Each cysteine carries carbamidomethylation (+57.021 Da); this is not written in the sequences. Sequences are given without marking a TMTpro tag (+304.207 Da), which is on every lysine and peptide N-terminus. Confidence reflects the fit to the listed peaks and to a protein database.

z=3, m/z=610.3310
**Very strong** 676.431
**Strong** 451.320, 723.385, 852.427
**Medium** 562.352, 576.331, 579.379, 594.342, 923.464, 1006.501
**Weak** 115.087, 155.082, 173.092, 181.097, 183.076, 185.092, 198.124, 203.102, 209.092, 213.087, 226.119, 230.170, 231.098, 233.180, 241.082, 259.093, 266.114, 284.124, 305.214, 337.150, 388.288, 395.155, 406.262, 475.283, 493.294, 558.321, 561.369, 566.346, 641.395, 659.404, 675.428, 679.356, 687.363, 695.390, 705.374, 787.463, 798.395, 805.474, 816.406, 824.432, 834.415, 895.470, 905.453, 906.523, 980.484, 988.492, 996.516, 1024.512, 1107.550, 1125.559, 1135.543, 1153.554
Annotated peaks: y(1) at 451.320, y(2) at 579.379, y(3) at 676.431, y(4) at 805.474, y(5) at 906.523, b(1) at 406.262, b(2) at 493.294, b(3) at 594.342, b(4) at 723.385, b(5) at 852.427, b(6) at 923.464, b(7) at 1024.512, b(8) at 1153.554, y(2)-H2O at 561.369, y(2)-NH3 at 562.352, y(3)-NH3 at 659.404, y(4)-H2O at 787.463, b(2)-H2O at 475.283, b(3)-H2O at 576.331, b(4)-H2O at 705.374, b(5)-H2O at 834.415, b(6)-H2O at 905.453, b(7)-H2O at 1006.501, b(8)-H2O at 1135.543, a(3) at 566.346, a(4) at 695.390, a(5) at 824.432, a(6) at 895.470, a(7) at 996.516, a(8) at 1125.559, int. AT-H2O at 155.082, int. AT at 173.092, int. PQ-CO at 198.124, int. TE-CO at 203.102, int. TE-H2O at 213.087, int. PQ at 226.119, int. TE at 231.098, int. EE-H2O at 241.082, int. EE at 259.093, tag ion at 305.214
Putative peptide: TSTEEATEPQK
Chance of being right: 0.99
PTMs: only the fixed ones; Precursor mass error: +0.0 ppm; Order taken from the database: none

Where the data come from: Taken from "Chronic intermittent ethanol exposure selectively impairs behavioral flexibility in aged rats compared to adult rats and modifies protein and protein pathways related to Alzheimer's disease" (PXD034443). The material is from Rattus norvegicus. Experimental condition: material: hippocampus; time: aged (70 weeks old at start); tmt mix: ethanol gavage and water gavage rats; fraction: 13. Digested with trypsin. Note that the instrument was Q Exactive HF.